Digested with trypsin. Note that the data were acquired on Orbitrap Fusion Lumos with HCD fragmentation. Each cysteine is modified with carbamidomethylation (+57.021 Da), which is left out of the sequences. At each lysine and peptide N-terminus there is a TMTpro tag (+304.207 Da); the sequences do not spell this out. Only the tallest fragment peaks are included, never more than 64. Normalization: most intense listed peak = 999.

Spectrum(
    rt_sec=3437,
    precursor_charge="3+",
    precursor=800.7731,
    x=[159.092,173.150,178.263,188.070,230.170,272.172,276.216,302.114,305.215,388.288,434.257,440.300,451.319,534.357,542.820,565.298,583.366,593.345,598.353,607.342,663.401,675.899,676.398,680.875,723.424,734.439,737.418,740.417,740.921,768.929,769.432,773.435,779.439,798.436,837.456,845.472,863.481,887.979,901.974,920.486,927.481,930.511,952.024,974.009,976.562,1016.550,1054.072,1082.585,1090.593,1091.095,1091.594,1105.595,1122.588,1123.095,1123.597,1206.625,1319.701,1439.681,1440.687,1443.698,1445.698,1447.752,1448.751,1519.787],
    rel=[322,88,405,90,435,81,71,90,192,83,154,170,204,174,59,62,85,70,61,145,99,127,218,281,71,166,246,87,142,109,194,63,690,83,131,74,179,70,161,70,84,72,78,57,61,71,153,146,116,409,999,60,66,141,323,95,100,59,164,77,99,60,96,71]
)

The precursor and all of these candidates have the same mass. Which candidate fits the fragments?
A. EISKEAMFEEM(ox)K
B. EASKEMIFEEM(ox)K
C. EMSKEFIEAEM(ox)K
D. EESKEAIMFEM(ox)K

It's C: EMSKEFIEAEM(ox)K.

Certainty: confident
Peak identities:
tag ion 305.215
b1 434.257
y1 451.319
y2-CH4SO 534.357
b4++ 542.820
b2 565.298
y2 598.353
b5++ 607.342
y3-CH4SO 663.401
b6++ 680.875
y4-CH4SO 734.439
b7++ 737.418
precursor-CH4SO+++ 779.439
y4 798.436
b9++ 837.456
y5-CH4SO 863.481
b10++ 901.974
y5 927.481
y6-CH4SO 976.562